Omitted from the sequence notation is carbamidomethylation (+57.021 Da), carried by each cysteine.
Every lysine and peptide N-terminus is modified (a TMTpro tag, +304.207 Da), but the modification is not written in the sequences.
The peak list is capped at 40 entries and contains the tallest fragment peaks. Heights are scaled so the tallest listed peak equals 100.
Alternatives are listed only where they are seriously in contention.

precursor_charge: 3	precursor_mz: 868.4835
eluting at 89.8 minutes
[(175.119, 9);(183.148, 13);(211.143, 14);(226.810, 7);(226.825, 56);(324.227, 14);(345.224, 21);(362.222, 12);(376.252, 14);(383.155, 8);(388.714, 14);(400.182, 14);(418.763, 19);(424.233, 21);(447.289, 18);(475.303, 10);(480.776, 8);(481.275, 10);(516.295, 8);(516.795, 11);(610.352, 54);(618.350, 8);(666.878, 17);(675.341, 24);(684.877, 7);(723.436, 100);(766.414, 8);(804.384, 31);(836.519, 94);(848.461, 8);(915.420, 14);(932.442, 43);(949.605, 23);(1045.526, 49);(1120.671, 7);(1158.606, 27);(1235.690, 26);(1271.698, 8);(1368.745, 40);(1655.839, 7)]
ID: AAYLLLGNDPLLLQESQDAVR
P(correct): 99%
Could also be: none
Elemental formula: C110[13C]7H192N28[15N]2O36
Calculated mass: 2602.4291 Da
Precursor error: -0.2 ppm
Explained intensity: 74%
Bonds covered: 16 of 20
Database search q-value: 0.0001
Order not fixed by the main ion series: G7-N8, S16-D18, A19-V20
Fragment assignments: b4 at 723.436, b5 at 836.519, b3 at 610.352, y9 at 1045.526, y8 at 932.442, y12 at 1368.745, y7 at 804.384, y10 at 1158.606, b9 at 1235.690, y6 at 675.341, b6 at 949.605, y3 at 345.224, b2 at 447.289, internal-LGND at 400.182, internal-PLL at 324.227, y8-NH3 at 915.420, b1 at 376.252, internal-PL at 211.143, internal-PL-CO at 183.148, y1 at 175.119, y11 at 1271.698, b8 at 1120.671, y12++ at 684.877

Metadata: Proteins were digested with trypsin. Source instrument: Orbitrap Fusion Lumos.